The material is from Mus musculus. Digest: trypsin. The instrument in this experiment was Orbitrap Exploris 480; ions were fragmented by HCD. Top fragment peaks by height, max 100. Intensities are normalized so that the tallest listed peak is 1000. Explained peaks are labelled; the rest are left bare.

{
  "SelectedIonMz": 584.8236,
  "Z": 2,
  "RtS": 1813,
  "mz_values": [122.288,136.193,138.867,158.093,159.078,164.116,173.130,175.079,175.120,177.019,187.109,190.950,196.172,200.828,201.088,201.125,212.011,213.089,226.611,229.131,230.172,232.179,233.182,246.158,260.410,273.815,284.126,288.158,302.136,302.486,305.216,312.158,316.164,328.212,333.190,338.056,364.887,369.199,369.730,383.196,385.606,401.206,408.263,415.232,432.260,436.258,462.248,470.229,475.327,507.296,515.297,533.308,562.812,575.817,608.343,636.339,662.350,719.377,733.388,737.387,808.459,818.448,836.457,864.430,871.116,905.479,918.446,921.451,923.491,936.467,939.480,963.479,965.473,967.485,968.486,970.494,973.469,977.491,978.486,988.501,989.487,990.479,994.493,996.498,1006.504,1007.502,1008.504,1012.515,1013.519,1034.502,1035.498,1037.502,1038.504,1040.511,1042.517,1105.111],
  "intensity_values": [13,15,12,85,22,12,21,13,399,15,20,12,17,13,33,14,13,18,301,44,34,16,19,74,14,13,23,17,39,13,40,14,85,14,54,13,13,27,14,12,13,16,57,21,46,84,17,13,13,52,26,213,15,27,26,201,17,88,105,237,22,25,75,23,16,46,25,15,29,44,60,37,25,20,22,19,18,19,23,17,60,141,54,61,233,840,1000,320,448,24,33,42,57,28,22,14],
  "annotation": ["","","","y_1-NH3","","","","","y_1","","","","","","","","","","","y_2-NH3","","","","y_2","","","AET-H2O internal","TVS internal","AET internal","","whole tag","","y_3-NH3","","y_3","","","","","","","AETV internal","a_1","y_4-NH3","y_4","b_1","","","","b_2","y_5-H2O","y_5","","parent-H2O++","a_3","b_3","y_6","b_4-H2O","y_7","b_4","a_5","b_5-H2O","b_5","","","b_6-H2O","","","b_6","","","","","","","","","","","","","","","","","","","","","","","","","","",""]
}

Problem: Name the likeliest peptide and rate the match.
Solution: [+304.2071]-MAETVSAR
Assignment confidence: almost certain

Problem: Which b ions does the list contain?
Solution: b1, b2, b3, b4, b5 and b6.

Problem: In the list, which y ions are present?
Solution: y1, y2, y3, y4, y5, y6 and y7.

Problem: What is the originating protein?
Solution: G protein-regulated inducer of neurite outgrowth 1 (Gprin1, Q3UNH4), residues 326 to 333.

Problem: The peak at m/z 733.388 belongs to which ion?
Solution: The peak at m/z 733.388 is y_7: the last 7 residues (AETVSAR), charge 1+.